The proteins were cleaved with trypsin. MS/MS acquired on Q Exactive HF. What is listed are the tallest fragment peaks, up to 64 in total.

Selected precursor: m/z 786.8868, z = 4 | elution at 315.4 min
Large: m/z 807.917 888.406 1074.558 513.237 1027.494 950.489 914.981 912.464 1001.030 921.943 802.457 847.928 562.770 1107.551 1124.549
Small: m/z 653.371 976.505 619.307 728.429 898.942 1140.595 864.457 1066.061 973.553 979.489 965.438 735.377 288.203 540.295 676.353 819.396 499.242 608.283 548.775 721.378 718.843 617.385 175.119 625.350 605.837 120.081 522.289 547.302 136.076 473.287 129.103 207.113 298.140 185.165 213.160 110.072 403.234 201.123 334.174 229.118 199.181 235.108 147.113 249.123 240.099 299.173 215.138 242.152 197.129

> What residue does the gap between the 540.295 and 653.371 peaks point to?
Observed 113.076, residue mass 113.084, matched to leucine or isoleucine (L/I).

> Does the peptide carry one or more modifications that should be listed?
Yes. Mods: oxidation on M17 and carbamidomethylation on C21.

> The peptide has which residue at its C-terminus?
Arginine, R.

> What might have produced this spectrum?
1) TRVEESGEHVILGTGEM[+15.9949]YLDC[+57.0215]VLHDLR (confidence 0.99)

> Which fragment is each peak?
{"H immonium": 110.07, "Y immonium": 136.08, "y1": 175.12, "y2": 288.20, "y3": 403.23, "b9++": 513.24, "y4": 540.30, "b10++": 562.77, "b11++": 619.31, "y5": 653.37, "b16++": 847.93, "b8": 888.41, "y7": 912.46, "y8": 1027.49, "b10": 1124.55, "y9": 1140.60}

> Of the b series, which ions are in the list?
b8, b9, b10, b11 and b16.

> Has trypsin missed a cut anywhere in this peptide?
Cleavage was missed after R2, for a total of 1.

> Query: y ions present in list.
y1, y2, y3, y4, y5, y7, y8 and y9.